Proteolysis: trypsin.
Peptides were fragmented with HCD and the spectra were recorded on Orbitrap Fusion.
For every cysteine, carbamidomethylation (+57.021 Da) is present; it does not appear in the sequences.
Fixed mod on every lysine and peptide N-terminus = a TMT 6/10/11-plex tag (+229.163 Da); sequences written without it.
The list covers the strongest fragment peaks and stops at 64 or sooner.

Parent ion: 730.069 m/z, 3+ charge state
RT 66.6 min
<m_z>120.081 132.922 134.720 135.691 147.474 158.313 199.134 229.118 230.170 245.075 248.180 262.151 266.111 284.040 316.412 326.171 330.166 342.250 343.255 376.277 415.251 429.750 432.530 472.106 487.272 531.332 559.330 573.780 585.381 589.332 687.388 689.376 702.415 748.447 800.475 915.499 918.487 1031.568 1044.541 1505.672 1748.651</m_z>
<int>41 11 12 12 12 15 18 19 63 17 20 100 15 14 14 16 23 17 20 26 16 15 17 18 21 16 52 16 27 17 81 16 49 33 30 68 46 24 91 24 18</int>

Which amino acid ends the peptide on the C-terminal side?
R = arginine.

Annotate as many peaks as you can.
262.151 = y2+ +SR, 589.332 = y5+ +VID, 702.415 = y6+ +L, 918.487 = y8+ +TD, 1031.568 = y9+ +I, 559.330 = b3+ +SLE, 687.388 = b4+ +Q, 800.475 = b5+ +L, 915.499 = b6+ +D, 1044.541 = b7+ +E, 531.332 = a3+, 229.118 = int. LD, 245.075 = int. DE, 330.166 = int. ITD, 230.170 = whole tag

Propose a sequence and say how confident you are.
1. SLEQLDELITDLVIDSR [0.98]

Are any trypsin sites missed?
There are none.

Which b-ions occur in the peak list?
b3, b4, b5, b6 and b7.

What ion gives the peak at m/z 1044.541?
For m/z 1044.541, the assignment is b7+: the first 7 residues (SLEQLDE), charge 1+.